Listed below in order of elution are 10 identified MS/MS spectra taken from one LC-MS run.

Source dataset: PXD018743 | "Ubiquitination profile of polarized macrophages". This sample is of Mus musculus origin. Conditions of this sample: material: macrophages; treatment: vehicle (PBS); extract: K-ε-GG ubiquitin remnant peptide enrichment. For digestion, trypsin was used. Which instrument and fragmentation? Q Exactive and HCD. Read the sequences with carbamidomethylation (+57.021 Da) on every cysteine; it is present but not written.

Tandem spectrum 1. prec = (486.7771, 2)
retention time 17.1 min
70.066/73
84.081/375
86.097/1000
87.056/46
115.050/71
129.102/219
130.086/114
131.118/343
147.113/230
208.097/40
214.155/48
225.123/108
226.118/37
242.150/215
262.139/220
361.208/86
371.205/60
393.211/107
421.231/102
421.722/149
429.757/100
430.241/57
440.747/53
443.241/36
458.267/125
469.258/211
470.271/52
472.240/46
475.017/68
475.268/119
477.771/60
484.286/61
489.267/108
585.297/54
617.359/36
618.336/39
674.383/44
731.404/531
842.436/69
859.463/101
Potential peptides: {"LQK[+114.0429]QVDK": 0.99}
Fragment matches:
70.066/73 ?
84.081/375 imm. K-NH3
86.097/1000 imm. L/I
87.056/46 ?
115.050/71 ?
129.102/219 y_1-H2O
130.086/114 y_1-NH3
131.118/343 ?
147.113/230 y_1
208.097/40 ?
214.155/48 a_2
225.123/108 b_2-NH3
226.118/37 ?
242.150/215 b_2
262.139/220 y_2
361.208/86 y_3
371.205/60 internal QK[+114.0429]
393.211/107 ?
421.231/102 y_6-H2O 2+
421.722/149 y_6-NH3 2+
429.757/100 ?
430.241/57 ?
440.747/53 ?
443.241/36 ?
458.267/125 ?
469.258/211 ?
470.271/52 internal K[+114.0429]QV
472.240/46 y_4-NH3
475.017/68 ?
475.268/119 ?
477.771/60 precursor-H2O 2+
484.286/61 b_3
489.267/108 y_4
585.297/54 internal K[+114.0429]QVD
617.359/36 ?
618.336/39 ?
674.383/44 ?
731.404/531 y_5
842.436/69 y_6-NH3
859.463/101 y_6

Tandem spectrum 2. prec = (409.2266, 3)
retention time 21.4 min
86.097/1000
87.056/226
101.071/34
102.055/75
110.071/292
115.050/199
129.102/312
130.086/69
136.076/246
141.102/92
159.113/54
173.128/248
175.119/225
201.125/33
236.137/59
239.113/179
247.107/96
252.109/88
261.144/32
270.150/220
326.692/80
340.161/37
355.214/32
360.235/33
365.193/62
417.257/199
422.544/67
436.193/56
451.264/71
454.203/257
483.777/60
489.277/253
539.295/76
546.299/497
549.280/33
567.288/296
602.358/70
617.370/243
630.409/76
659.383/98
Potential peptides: {"TTHNIIEK[+114.0429]R": 0.98}
Fragment matches:
86.097/1000 imm. L/I
87.056/226 imm. N
101.071/34 ?
102.055/75 imm. E
110.071/292 imm. H
115.050/199 ?
129.102/312 ?
130.086/69 ?
136.076/246 ?
141.102/92 ?
159.113/54 ?
173.128/248 ?
175.119/225 y_1
201.125/33 ?
236.137/59 ?
239.113/179 internal TH
247.107/96 ?
252.109/88 internal HN
261.144/32 ?
270.150/220 ?
326.692/80 ?
340.161/37 b_3
355.214/32 ?
360.235/33 ?
365.193/62 internal HNI
417.257/199 y_2
422.544/67 ?
436.193/56 b_4-H2O
451.264/71 ?
454.203/257 b_4
483.777/60 ?
489.277/253 ?
539.295/76 a_5
546.299/497 y_3
549.280/33 b_5-H2O
567.288/296 b_5
602.358/70 ?
617.370/243 ?
630.409/76 ?
659.383/98 y_4

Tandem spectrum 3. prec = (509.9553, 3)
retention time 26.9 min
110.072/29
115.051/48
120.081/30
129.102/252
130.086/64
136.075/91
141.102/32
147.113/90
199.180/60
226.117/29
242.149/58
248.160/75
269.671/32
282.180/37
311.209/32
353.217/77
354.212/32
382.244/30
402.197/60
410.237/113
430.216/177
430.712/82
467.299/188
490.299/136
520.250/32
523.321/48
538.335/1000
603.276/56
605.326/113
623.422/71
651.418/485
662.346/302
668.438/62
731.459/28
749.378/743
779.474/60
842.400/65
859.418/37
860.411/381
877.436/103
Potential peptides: {"KGPALAIQSGDK[+114.0429]TK": 0.99}
Fragment matches:
110.072/29 ?
115.051/48 ?
120.081/30 ?
129.102/252 y_1-H2O
130.086/64 y_1-NH3
136.075/91 ?
141.102/32 ?
147.113/90 y_1
199.180/60 ?
226.117/29 internal GPA
242.149/58 internal IQ
248.160/75 y_2
269.671/32 b_6 2+
282.180/37 internal PAL
311.209/32 ?
353.217/77 internal PALA
354.212/32 b_4
382.244/30 ?
402.197/60 ?
410.237/113 ?
430.216/177 y_7-H2O 2+
430.712/82 y_7-NH3 2+
467.299/188 b_5
490.299/136 y_3
520.250/32 ?
523.321/48 ?
538.335/1000 b_6
603.276/56 ?
605.326/113 y_4
623.422/71 a_7
651.418/485 b_7
662.346/302 y_5
668.438/62 ?
731.459/28 ?
749.378/743 y_6
779.474/60 b_8
842.400/65 ?
859.418/37 y_7-H2O
860.411/381 y_7-NH3
877.436/103 y_7

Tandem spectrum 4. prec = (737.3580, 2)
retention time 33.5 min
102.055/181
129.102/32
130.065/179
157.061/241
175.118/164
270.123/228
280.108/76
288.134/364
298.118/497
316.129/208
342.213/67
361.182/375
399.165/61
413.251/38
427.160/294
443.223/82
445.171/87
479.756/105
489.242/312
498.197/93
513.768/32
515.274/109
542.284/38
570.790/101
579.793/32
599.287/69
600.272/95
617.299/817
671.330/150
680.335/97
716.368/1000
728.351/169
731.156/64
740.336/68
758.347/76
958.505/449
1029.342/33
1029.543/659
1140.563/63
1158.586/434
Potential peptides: {"EWEAK[+114.0429]VQQGER": 0.99}
Fragment matches:
102.055/181 a_1
129.102/32 ?
130.065/179 ?
157.061/241 ?
175.118/164 y_1
270.123/228 ?
280.108/76 ?
288.134/364 a_2
298.118/497 b_2-H2O
316.129/208 b_2
342.213/67 internal K[+114.0429]V
361.182/375 y_3
399.165/61 ?
413.251/38 internal AK[+114.0429]V
427.160/294 b_3-H2O
443.223/82 internal EAK[+114.0429]
445.171/87 b_3
479.756/105 y_7 2+
489.242/312 y_4
498.197/93 b_4-H2O
513.768/32 ?
515.274/109 y_8 2+
542.284/38 ?
570.790/101 y_9-H2O 2+
579.793/32 y_9 2+
599.287/69 y_5-H2O
600.272/95 y_5-NH3
617.299/817 y_5
671.330/150 ?
680.335/97 ?
716.368/1000 y_6
728.351/169 precursor-H2O 2+
731.156/64 ?
740.336/68 b_5-H2O
758.347/76 b_5
958.505/449 y_7
1029.342/33 ?
1029.543/659 y_8
1140.563/63 ?
1158.586/434 y_9

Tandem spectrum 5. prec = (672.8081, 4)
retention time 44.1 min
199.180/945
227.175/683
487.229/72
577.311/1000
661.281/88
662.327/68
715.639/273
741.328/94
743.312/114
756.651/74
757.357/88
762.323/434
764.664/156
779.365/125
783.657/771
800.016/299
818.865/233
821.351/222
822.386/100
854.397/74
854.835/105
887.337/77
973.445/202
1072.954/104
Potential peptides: {"ILIGM[+15.9949]YNCAHEM[+15.9949]LHGHSDPSFAR": 0.90}
Fragment matches:
199.180/945 a_2
227.175/683 b_2
487.229/72 y_9 2+
577.311/1000 y_5
661.281/88 y_17 3+
662.327/68 ?
715.639/273 y_18 3+
741.328/94 y_13-H2O 2+
743.312/114 ?
756.651/74 ?
757.357/88 ?
762.323/434 ?
764.664/156 y_19 3+
779.365/125 y_7
783.657/771 y_20 3+
800.016/299 ?
818.865/233 y_14 2+
821.351/222 y_21 3+
822.386/100 y_15-CH4SO 2+
854.397/74 y_15 2+
854.835/105 ?
887.337/77 ?
973.445/202 y_9
1072.954/104 y_18 2+

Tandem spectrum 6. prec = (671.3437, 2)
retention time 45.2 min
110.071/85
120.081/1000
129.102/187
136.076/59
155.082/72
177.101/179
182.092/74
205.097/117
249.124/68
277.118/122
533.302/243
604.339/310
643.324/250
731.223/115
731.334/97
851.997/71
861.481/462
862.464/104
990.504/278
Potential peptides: {"GFFEGSIASK[+114.0429]GK": 0.90}
Fragment matches:
110.071/85 ?
120.081/1000 imm. F
129.102/187 y_1-H2O
136.076/59 ?
155.082/72 ?
177.101/179 a_2
182.092/74 ?
205.097/117 b_2
249.124/68 internal FE-CO
277.118/122 internal FE
533.302/243 y_4
604.339/310 y_5
643.324/250 ?
731.223/115 ?
731.334/97 ?
851.997/71 ?
861.481/462 y_8
862.464/104 ?
990.504/278 y_9

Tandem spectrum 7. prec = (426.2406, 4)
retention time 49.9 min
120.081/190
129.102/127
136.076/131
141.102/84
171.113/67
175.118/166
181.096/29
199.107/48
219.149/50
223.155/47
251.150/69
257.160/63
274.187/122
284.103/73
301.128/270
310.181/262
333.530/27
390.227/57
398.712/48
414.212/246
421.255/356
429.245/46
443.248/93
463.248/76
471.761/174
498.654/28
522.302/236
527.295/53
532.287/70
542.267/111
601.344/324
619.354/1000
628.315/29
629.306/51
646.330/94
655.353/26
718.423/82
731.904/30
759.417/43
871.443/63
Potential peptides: {"IYHLQSK[+114.0429]VPTFVR": 0.99}
Fragment matches:
120.081/190 imm. F
129.102/127 ?
136.076/131 imm. Y
141.102/84 ?
171.113/67 internal PT-CO
175.118/166 y_1
181.096/29 internal PT-H2O
199.107/48 internal PT
219.149/50 ?
223.155/47 internal HL-CO
251.150/69 internal HL
257.160/63 y_2-NH3
274.187/122 y_2
284.103/73 ?
301.128/270 internal YH
310.181/262 y_5 2+
333.530/27 ?
390.227/57 ?
398.712/48 ?
414.212/246 b_3
421.255/356 y_3
429.245/46 internal SK[+114.0429]V
443.248/93 ?
463.248/76 ?
471.761/174 ?
498.654/28 ?
522.302/236 y_4
527.295/53 b_4
532.287/70 ?
542.267/111 internal YHLQ
601.344/324 y_5-H2O
619.354/1000 y_5
628.315/29 ?
629.306/51 ?
646.330/94 ?
655.353/26 b_5
718.423/82 y_6
731.904/30 ?
759.417/43 ?
871.443/63 ?

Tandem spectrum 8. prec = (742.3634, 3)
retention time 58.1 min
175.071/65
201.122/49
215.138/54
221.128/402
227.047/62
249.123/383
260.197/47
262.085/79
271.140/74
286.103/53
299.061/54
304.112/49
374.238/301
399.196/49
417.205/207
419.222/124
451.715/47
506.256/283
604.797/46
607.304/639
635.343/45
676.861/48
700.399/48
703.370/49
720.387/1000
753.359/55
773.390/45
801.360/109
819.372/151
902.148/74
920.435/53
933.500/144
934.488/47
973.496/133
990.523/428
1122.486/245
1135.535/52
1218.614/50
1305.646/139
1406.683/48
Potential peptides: {"SSK[+114.0429]SSDLTSDLGNVLTSSNAK": 0.90}
Fragment matches:
175.071/65 b_2
201.122/49 y_2-NH3
215.138/54 internal LT
221.128/402 ?
227.047/62 ?
249.123/383 ?
260.197/47 ?
262.085/79 ?
271.140/74 internal GNV
286.103/53 internal TSD-H2O
299.061/54 ?
304.112/49 internal TSD
374.238/301 ?
399.196/49 b_3-H2O
417.205/207 b_3
419.222/124 y_4
451.715/47 b_8-H2O 2+
506.256/283 y_5
604.797/46 ?
607.304/639 y_6
635.343/45 ?
676.861/48 ?
700.399/48 ?
703.370/49 y_7-NH3
720.387/1000 y_7
753.359/55 b_14 2+
773.390/45 ?
801.360/109 b_7-H2O
819.372/151 b_7
902.148/74 ?
920.435/53 b_8
933.500/144 y_9
934.488/47 ?
973.496/133 y_10-NH3
990.523/428 y_10
1122.486/245 b_10
1135.535/52 ?
1218.614/50 y_12
1305.646/139 y_13
1406.683/48 ?

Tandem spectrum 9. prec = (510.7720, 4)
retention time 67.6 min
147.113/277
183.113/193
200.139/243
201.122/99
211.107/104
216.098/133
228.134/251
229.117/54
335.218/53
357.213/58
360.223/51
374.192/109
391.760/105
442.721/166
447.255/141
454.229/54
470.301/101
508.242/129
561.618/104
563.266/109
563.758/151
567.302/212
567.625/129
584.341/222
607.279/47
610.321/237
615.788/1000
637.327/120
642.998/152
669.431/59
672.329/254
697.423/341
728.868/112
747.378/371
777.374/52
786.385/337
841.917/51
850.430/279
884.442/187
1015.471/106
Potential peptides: {"LNIKDLLSQMHHYSGGVK": 0.99}
Fragment matches:
147.113/277 y_1
183.113/193 internal LS-H2O
200.139/243 a_2
201.122/99 internal LS
211.107/104 b_2-NH3
216.098/133 internal SQ
228.134/251 b_2
229.117/54 internal DL
335.218/53 ?
357.213/58 internal IKD
360.223/51 y_4
374.192/109 y_7 2+
391.760/105 ?
442.721/166 y_8 2+
447.255/141 y_5
454.229/54 ?
470.301/101 ?
508.242/129 y_9 2+
561.618/104 ?
563.266/109 y_10-H2O 2+
563.758/151 y_10-NH3 2+
567.302/212 ?
567.625/129 ?
584.341/222 b_5
607.279/47 y_11-NH3 2+
610.321/237 y_6
615.788/1000 y_11 2+
637.327/120 ?
642.998/152 y_17 3+
669.431/59 a_6
672.329/254 y_12 2+
697.423/341 b_6
728.868/112 y_13 2+
747.378/371 y_7
777.374/52 y_14-H2O 2+
786.385/337 y_14 2+
841.917/51 y_15-NH3 2+
850.430/279 y_15 2+
884.442/187 y_8
1015.471/106 y_9

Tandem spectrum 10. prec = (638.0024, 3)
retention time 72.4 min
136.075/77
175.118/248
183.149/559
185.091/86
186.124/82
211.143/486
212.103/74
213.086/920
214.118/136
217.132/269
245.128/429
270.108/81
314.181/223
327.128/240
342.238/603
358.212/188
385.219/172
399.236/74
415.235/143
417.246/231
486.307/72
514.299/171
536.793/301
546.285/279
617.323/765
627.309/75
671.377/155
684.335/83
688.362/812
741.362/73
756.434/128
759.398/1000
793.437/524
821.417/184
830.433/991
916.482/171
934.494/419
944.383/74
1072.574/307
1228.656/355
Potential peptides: {"GGPDPFLGVK[+114.0429]AAAAELER": 0.99}
Fragment matches:
136.075/77 ?
175.118/248 y_1
183.149/559 ?
185.091/86 internal PD-CO
186.124/82 ?
211.143/486 ?
212.103/74 b_3
213.086/920 internal PD
214.118/136 internal AAA
217.132/269 internal PF-CO
245.128/429 internal PF
270.108/81 internal GPD
314.181/223 internal K[+114.0429]A
327.128/240 b_4
342.238/603 ?
358.212/188 internal PFL
385.219/172 internal K[+114.0429]AA
399.236/74 y_3-H2O
415.235/143 internal PFLG
417.246/231 y_3
486.307/72 ?
514.299/171 internal PFLGV
536.793/301 y_9 2+
546.285/279 y_4
617.323/765 y_5
627.309/75 internal PDPFLG
671.377/155 y_12 2+
684.335/83 b_7
688.362/812 y_6
741.362/73 b_8
756.434/128 internal PFLGVK[+114.0429]
759.398/1000 y_7
793.437/524 y_14 2+
821.417/184 ?
830.433/991 y_8
916.482/171 ?
934.494/419 ?
944.383/74 ?
1072.574/307 y_9
1228.656/355 y_11